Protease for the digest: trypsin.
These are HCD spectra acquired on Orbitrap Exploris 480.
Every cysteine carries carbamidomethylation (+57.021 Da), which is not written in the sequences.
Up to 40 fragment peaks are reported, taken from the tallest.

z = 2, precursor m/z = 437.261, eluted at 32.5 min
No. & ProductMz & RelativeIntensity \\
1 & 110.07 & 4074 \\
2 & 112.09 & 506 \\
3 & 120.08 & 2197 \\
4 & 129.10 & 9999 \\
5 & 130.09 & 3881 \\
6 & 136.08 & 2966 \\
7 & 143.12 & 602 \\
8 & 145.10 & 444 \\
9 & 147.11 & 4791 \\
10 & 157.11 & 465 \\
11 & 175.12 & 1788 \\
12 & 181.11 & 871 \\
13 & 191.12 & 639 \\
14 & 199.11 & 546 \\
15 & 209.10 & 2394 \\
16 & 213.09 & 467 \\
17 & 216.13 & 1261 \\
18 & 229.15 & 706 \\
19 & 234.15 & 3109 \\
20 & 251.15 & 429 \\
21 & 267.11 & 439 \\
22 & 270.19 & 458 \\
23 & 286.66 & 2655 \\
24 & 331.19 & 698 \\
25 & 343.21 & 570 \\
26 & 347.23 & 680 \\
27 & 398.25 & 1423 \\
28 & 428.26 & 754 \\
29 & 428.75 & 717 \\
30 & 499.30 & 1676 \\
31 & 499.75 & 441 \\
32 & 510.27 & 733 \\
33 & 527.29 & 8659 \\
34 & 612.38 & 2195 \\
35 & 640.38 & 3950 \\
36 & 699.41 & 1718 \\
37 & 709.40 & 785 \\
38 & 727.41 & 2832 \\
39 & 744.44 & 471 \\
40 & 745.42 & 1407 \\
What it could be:
* RIQELSK (0.99)
Intensity explained: 66%
Cleavages seen: 5 of 6
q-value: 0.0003
Stretches of unproven order: R1-I2
Identified fragments:
mz,ion
129.10,y1-H2O
527.29,b4
147.11,y1
640.38,b5
130.09,y1-NH3
234.15,y2
727.41,b6
612.38,a5
699.41,a6
499.30,a4
398.25,b3
216.13,y2-H2O
709.40,b6-H2O
428.26,prec-H2O++
510.27,b4-NH3
428.75,prec-NH3++
347.23,y3
112.09,R-NH3 immonium
270.19,b2